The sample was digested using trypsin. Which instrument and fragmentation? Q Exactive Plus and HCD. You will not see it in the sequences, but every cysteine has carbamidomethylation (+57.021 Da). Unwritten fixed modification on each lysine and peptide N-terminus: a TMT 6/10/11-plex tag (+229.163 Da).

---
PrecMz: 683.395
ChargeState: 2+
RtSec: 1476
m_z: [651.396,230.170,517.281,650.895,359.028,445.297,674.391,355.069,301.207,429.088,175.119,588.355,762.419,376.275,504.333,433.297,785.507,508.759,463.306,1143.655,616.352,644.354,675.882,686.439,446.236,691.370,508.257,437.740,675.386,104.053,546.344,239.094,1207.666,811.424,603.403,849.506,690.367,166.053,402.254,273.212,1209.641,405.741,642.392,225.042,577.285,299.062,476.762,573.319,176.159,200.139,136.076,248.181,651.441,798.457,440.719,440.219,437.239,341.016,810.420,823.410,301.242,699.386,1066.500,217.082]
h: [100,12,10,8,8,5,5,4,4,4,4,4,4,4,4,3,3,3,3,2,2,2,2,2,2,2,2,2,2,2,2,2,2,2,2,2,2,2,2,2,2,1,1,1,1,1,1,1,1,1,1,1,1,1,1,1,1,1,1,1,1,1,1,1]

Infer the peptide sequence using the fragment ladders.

The 2+ precursor at m/z 683.395 corresponds to a neutral mass of 1364.775 Da.

y series, C-terminal end first, starting from the mass of water plus a proton (19.018):
y1 376.275: +357.257 = K(+229.16)
y2 433.297: +57.022 = G
y3 504.333: +71.036 = A
y4 603.403: +99.070 = V
y6 849.506: +246.103 = tentatively M(+15.99) + V, order unknown
Intact peptide (MH+) less the final y ion: 516.28 = tentatively T + W, after taking off the terminal +229.16, order unknown

b series, N-terminal residue first, counted from a proton (1.007):
b1 301.207: +300.200 = A with the terminal +229.16
b2 402.254: +101.047 = T
b3 517.281: +115.027 = D
b4 616.352: +99.071 = V

The complement of y 603.403 lies 147.03 from b 616.352: M(+15.99)

Match = ATDVM(+15.99)VAGK, mass (calc.) = 1364.774 Da.

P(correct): 99%
Labelled peaks: imm(M) 104.053, intact tag 230.170, a(1) 273.212, b(1) 301.207, y(1) 376.275, b(2) 402.254, y(2) 433.297, y(3) 504.333, b(3) 517.281, a(4) 588.355, y(4) 603.403, b(4) 616.352, precursor-CH4SO++ 651.396, precursor-H2O++ 674.391, y(5)-CH4SO 686.439, b(5)-CH4SO 699.386, y(6)-CH4SO 785.507, b(6)-CH4SO 798.457, y(6) 849.506